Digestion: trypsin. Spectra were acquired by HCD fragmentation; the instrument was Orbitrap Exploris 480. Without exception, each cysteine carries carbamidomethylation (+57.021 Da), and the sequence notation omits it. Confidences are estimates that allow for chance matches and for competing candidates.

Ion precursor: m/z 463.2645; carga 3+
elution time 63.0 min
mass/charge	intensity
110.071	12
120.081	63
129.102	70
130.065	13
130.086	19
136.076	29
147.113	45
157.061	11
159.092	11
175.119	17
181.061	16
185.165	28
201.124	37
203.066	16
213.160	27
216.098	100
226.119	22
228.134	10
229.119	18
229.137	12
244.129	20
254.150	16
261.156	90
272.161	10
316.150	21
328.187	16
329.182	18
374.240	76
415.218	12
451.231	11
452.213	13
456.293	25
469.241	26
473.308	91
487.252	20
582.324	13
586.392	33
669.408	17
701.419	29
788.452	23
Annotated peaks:
* 147.11 = y_1 +K
* 261.16 = y_2 +N
* 374.24 = y_3 +L
* 473.31 = y_4 +V
* 586.39 = y_5 +I
* 701.42 = y_6 +D
* 788.45 = y_7 +S
* 216.10 = b_2 +SQ
* 329.18 = b_3 +I
* 487.25 = b_5 +GT
* 129.10 = y_1-H2O
* 130.09 = y_1-NH3
* 244.13 = y_2-NH3
* 469.24 = b_5-H2O
* 582.32 = b_6-H2O
* 185.17 = internal-IV-CO
* 201.12 = internal-LS
* 203.07 = internal-SD
* 213.16 = internal-IV
* 228.13 = internal-LN
* 229.12 = internal-DI
* 254.15 = internal-IGT-H2O
* 272.16 = internal-IGT
* 316.15 = internal-LSD
* 328.19 = internal-DIV
* 415.22 = internal-SDIV
Candidate sequences:
* SQIGTLSDIVLNK: 0.99
Modifications: none; Theoretical neutral mass: 1386.7718 Da; Error: -0.1 ppm; Order taken from the database: S1-Q2, G4-T5